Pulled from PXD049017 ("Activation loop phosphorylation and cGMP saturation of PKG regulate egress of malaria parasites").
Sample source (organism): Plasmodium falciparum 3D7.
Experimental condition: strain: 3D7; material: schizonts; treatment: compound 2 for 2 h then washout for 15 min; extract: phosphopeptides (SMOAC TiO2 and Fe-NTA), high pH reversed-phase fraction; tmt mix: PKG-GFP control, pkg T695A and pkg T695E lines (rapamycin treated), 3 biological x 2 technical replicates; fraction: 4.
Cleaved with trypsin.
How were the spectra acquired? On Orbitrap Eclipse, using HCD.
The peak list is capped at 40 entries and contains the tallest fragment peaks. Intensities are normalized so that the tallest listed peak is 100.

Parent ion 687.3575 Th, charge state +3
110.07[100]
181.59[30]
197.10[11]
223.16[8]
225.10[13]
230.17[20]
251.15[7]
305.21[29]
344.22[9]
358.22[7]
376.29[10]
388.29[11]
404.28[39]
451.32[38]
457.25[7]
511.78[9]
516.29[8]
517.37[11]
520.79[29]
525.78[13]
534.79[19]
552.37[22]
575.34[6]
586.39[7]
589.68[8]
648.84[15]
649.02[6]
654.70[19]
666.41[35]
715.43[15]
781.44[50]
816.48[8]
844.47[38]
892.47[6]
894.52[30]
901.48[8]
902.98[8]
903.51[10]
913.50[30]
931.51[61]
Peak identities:
imm H 110.07
int. SH-CO 197.10
int. HL-CO 223.16
int. SH 225.10
int. HL 251.15
tag ion 305.21
a1 376.29
b1 404.28
y1 451.32
y6²⁺ 516.29
b2 517.37
b7-H3PO4²⁺ 534.79
y2 552.37
b3-H3PO4 586.39
b9-H3PO4²⁺ 648.84
p-H3PO4³⁺ 654.70
y3 666.41
b4-H3PO4 715.43
y4 781.44
b5-H3PO4 844.47
y5 894.52
b6-H3PO4 931.51
Ranked matches:
* (tmtpro)-VIS(ph)EESHLDNTK(tmtpro)	99%
Error: +1.1 ppm | Explained intensity: 72% | Cleavages seen: 8 of 11 | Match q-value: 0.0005 | Protein match: Uncharacterized protein PF3D7_1225600 (PF3D7_1225600, Q8I5G1) | Location: 280-291 | Protein's organism: Plasmodium falciparum | Observed mass: 2059.051 Da | Order not fixed by the main ion series: S3-S6